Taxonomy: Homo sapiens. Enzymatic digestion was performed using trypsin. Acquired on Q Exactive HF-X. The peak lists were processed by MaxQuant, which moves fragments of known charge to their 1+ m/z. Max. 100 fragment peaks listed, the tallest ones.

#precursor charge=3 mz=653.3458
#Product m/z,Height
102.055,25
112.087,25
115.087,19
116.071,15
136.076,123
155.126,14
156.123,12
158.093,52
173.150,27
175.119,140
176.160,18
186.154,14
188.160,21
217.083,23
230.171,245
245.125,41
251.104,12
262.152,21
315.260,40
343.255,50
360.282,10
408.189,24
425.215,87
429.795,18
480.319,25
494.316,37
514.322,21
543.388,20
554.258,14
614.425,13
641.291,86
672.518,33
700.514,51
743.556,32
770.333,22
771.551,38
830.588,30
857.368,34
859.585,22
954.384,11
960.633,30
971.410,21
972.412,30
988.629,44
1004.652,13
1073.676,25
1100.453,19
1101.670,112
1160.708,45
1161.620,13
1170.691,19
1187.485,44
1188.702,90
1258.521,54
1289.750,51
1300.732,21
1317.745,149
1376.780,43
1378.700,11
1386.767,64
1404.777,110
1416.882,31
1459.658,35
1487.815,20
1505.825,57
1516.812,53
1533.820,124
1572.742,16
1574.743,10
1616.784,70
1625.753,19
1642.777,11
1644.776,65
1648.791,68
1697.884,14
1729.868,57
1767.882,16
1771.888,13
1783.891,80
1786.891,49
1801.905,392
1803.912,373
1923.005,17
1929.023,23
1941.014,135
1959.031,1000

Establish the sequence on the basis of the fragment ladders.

Precursor m/z = 653.3458, charge = 3+, neutral mass = 1957.016 Da.

y series (read from the C-terminus; start 19.018, water plus a proton):
y1 175.119: +156.101 = R
y2 262.152: +87.033 = S
y3 425.215: +163.063 = Y
y4 554.258: +129.043 = E
y5 641.291: +87.033 = S
y6 770.333: +129.042 = E
y7 857.368: +87.035 = S
y8 971.410: +114.042 = N
y9 1100.453: +129.043 = E
y10 1187.485: +87.032 = S
y11 1258.521: +71.036 = A
Step from the final y ion to the whole peptide (MH+): 699.50 = a gap, perhaps K(+229.16) + L/I, after taking off the terminal +229.16

The b-ion series, read from the N-terminus, with a start of 1.007 (one proton):
b1 343.255: +342.248 = L/I with the terminal +229.16
b2 700.514: +357.259 = K(+229.16)
b3 771.551: +71.037 = A
b ion 1101.670: +330.119 = a gap of unknown composition
b ion 1188.702: +87.032 = S
b ion 1317.745: +129.043 = E
b ion 1404.777: +87.032 = S
b ion 1533.820: +129.043 = E
End of the b ladder to MH+ - H2O: 406.19 = a gap of unknown composition

Peptide matched to the spectrum: (+229.16)-LK(+229.16)ASENSESEYSR, computed mass 1957.016 Da. These steps cannot tell L from I.

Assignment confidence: very high, 99%
Fragment assignments: 102.055 (imm. E) | 112.087 (imm. R-NH3) | 136.076 (imm. Y) | 158.093 (y1-NH3) | 175.119 (y1) | 230.171 (whole tag) | 245.125 (y2-NH3) | 262.152 (y2) | 315.260 (a1) | 343.255 (b1) | 408.189 (y3-NH3) | 425.215 (y3) | 429.795 (b4^2+) | 494.316 (b5^2+) | 554.258 (y4) | 641.291 (y5) | 672.518 (a2) | 700.514 (b2) | 743.556 (a3) | 770.333 (y6) | 771.551 (b3) | 857.368 (y7) | 954.384 (y8-NH3) | 971.410 (y8) | 1073.676 (a6) | 1100.453 (y9) | 1101.670 (b6) | 1160.708 (a7) | 1170.691 (b7-H2O) | 1187.485 (y10) | 1188.702 (b7) | 1258.521 (y11) | 1289.750 (a8) | 1317.745 (b8) | 1376.780 (a9) | 1386.767 (b9-H2O) | 1404.777 (b9) | 1505.825 (a10) | 1533.820 (b10)